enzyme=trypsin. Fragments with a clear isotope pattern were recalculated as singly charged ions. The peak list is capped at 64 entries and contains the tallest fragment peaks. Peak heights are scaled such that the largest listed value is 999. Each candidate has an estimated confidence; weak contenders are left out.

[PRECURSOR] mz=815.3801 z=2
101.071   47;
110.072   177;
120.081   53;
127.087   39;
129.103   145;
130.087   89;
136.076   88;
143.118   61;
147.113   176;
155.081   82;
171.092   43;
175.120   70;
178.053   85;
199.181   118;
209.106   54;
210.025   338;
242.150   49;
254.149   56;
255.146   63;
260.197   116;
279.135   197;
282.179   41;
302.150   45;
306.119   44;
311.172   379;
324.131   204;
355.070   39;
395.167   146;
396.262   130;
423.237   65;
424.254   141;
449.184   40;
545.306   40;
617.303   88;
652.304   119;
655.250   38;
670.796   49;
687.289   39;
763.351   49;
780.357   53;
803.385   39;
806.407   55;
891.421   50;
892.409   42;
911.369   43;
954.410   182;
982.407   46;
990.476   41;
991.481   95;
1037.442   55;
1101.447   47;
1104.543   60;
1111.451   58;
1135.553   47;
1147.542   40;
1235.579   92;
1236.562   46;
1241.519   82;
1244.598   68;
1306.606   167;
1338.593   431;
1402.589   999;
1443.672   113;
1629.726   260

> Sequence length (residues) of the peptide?
Number of residues: 14.

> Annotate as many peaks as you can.
147.113 y1 +K; 260.197 y2 +L; 1104.543 y9; 1235.579 y10 +M; 1306.606 y11 +A; 1443.672 y12 +H; 324.131 b3 +DAH; 395.167 b4 +A; 655.250 b6 +ME; 911.369 b8 +QQ; 982.407 b9 +A; 1111.451 b10 +E; 129.103 y1-H2O; 130.087 y1-NH3; 306.119 b3-H2O; 954.410 a9; 101.071 imm(Q); 110.072 imm(H)

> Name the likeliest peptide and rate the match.
DAHAMEQQAEQMLK
P(correct): 90%

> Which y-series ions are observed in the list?
y1, y2, y9, y10, y11 and y12.

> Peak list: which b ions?
b3, b4, b6, b8, b9 and b10.

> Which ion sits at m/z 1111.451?
Peak m/z 1111.451 -> b10: the first 10 residues (DAHAMEQQAE), charge 1+.